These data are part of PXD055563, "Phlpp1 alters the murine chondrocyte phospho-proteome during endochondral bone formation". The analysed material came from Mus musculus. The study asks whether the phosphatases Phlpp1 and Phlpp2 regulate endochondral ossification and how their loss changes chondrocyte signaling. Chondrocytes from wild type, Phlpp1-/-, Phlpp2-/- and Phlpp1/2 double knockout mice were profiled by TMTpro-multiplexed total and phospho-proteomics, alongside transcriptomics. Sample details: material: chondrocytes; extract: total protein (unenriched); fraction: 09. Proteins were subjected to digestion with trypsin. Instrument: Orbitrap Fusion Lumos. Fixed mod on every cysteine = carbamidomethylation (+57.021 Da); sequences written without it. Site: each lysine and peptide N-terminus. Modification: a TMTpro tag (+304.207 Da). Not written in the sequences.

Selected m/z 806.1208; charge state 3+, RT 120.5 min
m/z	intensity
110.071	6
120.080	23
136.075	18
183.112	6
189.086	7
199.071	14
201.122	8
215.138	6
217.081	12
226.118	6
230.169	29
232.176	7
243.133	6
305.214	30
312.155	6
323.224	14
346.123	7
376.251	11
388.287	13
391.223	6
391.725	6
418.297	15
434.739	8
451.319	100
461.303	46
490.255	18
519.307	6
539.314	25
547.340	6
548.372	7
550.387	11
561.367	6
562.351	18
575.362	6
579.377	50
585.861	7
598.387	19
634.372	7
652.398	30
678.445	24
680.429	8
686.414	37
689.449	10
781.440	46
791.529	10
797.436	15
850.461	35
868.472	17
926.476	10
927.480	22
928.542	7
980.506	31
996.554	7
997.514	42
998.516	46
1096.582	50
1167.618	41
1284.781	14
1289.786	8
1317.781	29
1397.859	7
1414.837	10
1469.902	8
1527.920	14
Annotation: {"imm(Y)": 136.075, "IS-H2O internal": 183.112, "ES-CO internal": 189.086, "ES-H2O internal": 199.071, "IS internal": 201.122, "LE-CO internal": 215.138, "ES internal": 217.081, "LE internal": 243.133, "intact tag": 305.214, "ESE internal": 346.123, "b1": 376.251, "y1": 451.319, "b2": 539.314, "y2-H2O": 561.367, "y2-NH3": 562.351, "y2": 579.377, "b3": 652.398, "y3": 678.445, "b4": 781.440, "y4": 791.529, "b5-H2O": 850.461, "b5": 868.472, "b6": 997.514, "b6 iso1": 998.516, "b7": 1096.582, "b8": 1167.618}
Peptide: AYLESEVAISEELVQK (99%)
Modified residues: only the fixed ones
Calculated mass: 2415.3394 Da
Precursor error: +0.5 ppm
Intensity explained: 57%
Cleavages seen: 12 of 15
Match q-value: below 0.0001
From protein: Reticulon-4 (Rtn4, Q99P72)
Position in protein: 1045-1060
Organism: Mus musculus
Measured neutral mass: 2415.341 Da
Order not shown by the fragments: I9-E12